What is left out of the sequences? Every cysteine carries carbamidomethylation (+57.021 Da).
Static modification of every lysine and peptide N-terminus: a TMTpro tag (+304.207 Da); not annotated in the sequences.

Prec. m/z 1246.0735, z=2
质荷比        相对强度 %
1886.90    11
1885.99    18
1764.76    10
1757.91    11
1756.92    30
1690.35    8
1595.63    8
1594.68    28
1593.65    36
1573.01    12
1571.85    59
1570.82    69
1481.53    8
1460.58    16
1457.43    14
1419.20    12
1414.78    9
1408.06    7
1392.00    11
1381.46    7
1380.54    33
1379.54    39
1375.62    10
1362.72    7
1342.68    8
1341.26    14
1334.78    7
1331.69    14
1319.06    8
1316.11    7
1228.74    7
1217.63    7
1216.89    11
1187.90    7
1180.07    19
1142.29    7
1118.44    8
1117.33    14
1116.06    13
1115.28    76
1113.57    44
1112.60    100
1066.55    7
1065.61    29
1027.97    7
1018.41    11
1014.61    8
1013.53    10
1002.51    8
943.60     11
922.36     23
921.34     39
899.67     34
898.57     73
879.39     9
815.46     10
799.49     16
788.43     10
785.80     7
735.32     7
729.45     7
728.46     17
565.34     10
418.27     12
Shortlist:
- LFYAVDVDDDIWEDEVED (confidence 99%)
Modified residues: only the fixed ones; Chemical formula: C106[13C]7H160N20[15N]2O41; Precursor error: +1.5 ppm; Cleavages seen: 11 of 17; Source protein: E3 ubiquitin-protein ligase RNF14 (RNF14, Q9UBS8); Species: Homo sapiens; Neutral mass: 2490.132 Da; Stretches of unproven order: D10-I11, D14-D18
Peak annotations: 418.27 = b1 | 565.34 = b2 | 728.46 = b3 | 729.45 = b3 M+1 | 735.32 = y6 | 799.49 = b4 | 898.57 = b5 | 899.67 = b5 M+1 | 921.34 = y7 | 922.36 = y7 M+1 | 1013.53 = b6 | 1014.61 = b6 M+1 | 1112.60 = b7 | 1113.57 = b7 M+1 | 1342.68 = b9 | 1379.54 = y11 | 1380.54 = y11 M+1 | 1460.58 = y12-H2O | 1570.82 = b11 | 1571.85 = b11 M+1 | 1593.65 = y13 | 1594.68 = y13 M+1 | 1756.92 = b12 | 1757.91 = b12 M+1 | 1885.99 = b13 | 1886.90 = b13 M+1

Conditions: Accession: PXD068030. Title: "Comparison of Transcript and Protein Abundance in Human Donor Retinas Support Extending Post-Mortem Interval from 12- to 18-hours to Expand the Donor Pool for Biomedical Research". organism=Homo sapiens. Recorded for this sample: material: retina (macular punch inferior to fovea); mixed in multiplex: post-mortem interval 12 h and 18 h, 7 donors; fraction: high pH fraction 20% acetonitrile. Digestion enzyme: trypsin. The instrument in this experiment was Orbitrap Eclipse; ions were fragmented by CID. Fragment masses are of low resolution, good to about 0.5 m/z.